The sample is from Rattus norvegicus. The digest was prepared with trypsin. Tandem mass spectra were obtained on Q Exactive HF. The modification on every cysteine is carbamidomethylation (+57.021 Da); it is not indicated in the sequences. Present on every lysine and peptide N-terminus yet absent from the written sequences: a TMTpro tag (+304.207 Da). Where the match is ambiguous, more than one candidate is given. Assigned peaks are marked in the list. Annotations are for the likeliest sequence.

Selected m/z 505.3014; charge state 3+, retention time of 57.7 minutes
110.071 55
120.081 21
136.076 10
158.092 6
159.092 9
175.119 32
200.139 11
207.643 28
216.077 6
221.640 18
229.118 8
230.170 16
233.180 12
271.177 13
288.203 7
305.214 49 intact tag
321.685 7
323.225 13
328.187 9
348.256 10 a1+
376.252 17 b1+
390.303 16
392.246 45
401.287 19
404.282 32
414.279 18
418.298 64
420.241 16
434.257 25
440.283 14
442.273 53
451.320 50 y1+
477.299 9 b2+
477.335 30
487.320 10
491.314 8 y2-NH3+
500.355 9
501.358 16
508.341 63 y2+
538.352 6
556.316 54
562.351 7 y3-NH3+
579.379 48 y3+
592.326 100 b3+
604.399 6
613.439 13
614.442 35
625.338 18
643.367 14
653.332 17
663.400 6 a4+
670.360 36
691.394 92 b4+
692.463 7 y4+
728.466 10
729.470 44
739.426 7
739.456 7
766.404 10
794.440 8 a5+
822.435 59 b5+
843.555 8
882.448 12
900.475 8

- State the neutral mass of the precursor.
  Neutral mass = 3 × (m/z − 1.00728) = 1512.882 Da.

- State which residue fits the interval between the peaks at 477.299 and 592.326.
  Gap 115.027: aspartate (D), residue mass 115.027.

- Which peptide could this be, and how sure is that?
  ATDVMIAGK, 99%

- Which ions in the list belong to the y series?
  y1, y2, y3 and y4.

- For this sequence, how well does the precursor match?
  Calc. m/z 505.3016, error -0.5 ppm.